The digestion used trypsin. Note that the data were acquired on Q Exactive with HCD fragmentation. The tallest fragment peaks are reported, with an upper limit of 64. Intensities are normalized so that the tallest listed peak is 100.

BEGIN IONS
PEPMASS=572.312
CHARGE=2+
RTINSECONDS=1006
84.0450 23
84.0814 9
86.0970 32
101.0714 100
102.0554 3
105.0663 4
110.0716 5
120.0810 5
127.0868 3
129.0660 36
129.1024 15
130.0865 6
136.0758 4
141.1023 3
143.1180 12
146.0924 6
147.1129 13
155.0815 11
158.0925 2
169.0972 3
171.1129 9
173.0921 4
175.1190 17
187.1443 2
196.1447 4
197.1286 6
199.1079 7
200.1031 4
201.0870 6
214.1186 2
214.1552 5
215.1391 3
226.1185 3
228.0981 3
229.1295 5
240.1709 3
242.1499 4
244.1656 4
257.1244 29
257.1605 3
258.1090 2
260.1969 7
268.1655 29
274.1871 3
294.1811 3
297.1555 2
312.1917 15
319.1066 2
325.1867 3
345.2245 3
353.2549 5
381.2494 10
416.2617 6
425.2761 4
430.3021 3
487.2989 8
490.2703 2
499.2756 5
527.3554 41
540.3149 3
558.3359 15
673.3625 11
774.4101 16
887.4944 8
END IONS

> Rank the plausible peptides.
GAQLTDAAAAVR
Posterior probability: 99%

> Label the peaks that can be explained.
101.0714: a2
129.0660: b2
86.0970: immonium L/I
257.1244: b3
84.0450: immonium Q-NH3
175.1190: y1
774.4101: y8
558.3359: y6
143.1180: int. AV-CO
673.3625: y7
171.1129: int. AV
487.2989: y5
887.4944: y9
197.1286: int. LT-H2O
416.2617: y4
499.2756: y10-H2O++
214.1552: int. QL-CO
229.1295: a3
242.1499: int. QL
200.1031: int. AQ
274.1871: y2
345.2245: y3
215.1391: int. LT
257.1605: y2-NH3
158.0925: y1-NH3
258.1090: int. DAA
214.1186: int. AAA
187.1443: int. LT-CO

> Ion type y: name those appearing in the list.
y1, y2, y3, y4, y5, y6, y7, y8 and y9.

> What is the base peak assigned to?
Ion: a2. m/z: 101.0714. Corresponds to the first 2 residues (GA), charge 1+, minus CO.

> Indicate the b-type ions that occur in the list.
b2 and b3.